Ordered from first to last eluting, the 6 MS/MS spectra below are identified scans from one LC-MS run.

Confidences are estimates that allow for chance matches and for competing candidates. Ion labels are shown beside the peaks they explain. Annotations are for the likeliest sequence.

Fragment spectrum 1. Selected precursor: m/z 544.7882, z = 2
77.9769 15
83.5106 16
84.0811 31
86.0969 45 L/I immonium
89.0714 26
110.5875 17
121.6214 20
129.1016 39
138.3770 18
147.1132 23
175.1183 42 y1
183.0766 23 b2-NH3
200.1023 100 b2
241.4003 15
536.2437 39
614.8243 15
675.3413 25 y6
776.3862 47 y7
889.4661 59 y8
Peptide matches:
  AQLTSDVQAR, 90%
Explained intensity: 55% | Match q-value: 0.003 | Order not fixed by the main ion series: A1-Q2, S5-A9

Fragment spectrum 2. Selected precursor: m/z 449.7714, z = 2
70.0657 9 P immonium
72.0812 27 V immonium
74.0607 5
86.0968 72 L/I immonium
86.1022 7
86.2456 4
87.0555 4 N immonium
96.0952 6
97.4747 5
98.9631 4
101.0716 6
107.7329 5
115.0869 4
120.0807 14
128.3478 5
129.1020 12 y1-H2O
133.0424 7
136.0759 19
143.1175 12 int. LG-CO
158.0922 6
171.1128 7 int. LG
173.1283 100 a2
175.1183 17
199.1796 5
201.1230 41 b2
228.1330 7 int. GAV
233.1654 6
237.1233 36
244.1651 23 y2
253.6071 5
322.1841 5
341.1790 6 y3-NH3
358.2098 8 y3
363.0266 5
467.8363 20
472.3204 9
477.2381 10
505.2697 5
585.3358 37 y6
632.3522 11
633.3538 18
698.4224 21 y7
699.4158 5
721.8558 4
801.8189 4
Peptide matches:
  SLLGAVNPK, 95%
Explained intensity: 60% | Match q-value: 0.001 | Order not fixed by the main ion series: S1-L2, G4-V6, P8-K9

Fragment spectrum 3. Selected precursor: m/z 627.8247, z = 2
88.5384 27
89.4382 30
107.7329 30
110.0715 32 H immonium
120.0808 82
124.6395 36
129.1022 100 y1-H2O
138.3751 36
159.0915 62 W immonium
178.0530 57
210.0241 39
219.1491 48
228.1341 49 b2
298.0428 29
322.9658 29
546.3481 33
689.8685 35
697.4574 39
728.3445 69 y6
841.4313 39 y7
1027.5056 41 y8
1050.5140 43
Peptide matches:
  INWIC(cam)NAVHK, 90%
Explained intensity: 40% | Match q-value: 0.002 | Order not fixed by the main ion series: I1-N2, C5-K10

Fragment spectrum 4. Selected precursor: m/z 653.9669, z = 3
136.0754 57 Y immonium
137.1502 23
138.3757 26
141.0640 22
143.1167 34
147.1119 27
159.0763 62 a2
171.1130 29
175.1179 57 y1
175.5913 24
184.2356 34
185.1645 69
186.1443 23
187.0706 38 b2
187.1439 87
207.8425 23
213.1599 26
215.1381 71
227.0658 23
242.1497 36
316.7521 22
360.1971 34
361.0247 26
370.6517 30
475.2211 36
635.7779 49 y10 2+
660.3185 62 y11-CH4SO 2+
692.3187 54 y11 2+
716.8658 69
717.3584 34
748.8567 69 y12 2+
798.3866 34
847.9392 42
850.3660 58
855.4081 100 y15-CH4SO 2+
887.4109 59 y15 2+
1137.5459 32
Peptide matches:
  GEGGYLLNSEGERFM(ox)ER, 90%
Explained intensity: 38% | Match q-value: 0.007 | Order not fixed by the main ion series: G1-E2, G3-Y5, N8-E16

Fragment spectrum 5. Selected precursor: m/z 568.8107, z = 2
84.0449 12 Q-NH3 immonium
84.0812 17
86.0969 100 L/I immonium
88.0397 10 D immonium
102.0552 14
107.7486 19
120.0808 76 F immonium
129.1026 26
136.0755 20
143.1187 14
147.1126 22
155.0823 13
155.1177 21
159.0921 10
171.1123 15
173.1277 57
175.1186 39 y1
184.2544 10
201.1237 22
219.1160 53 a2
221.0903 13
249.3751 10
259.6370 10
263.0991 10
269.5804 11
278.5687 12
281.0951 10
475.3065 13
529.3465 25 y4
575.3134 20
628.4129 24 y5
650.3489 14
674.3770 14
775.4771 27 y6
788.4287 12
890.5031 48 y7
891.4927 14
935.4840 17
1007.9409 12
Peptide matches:
  M(ox)VDFVIQIR, 99%
Explained intensity: 47% | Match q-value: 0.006 | Order not fixed by the main ion series: M1-V2, I6-I8

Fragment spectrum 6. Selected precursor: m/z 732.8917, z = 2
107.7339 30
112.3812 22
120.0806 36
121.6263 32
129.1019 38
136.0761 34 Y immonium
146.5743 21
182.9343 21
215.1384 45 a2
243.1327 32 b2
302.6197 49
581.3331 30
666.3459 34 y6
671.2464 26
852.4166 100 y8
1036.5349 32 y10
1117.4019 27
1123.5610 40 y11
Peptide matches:
  EIVSALGEISGAYR, 90%
Explained intensity: 49% | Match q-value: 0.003 | Order not fixed by the main ion series: E1-I2, A5-L6, G7-E8, I9-R14

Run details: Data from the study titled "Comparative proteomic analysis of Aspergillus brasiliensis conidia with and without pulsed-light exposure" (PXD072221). The sample analysed here came from Aspergillus brasiliensis CBS 101740. Recorded for this sample: strain: CBS 101740; material: conidia; treatment: untreated control; dose: 0 J/cm2. Digest: trypsin. Which instrument? Q Exactive HF.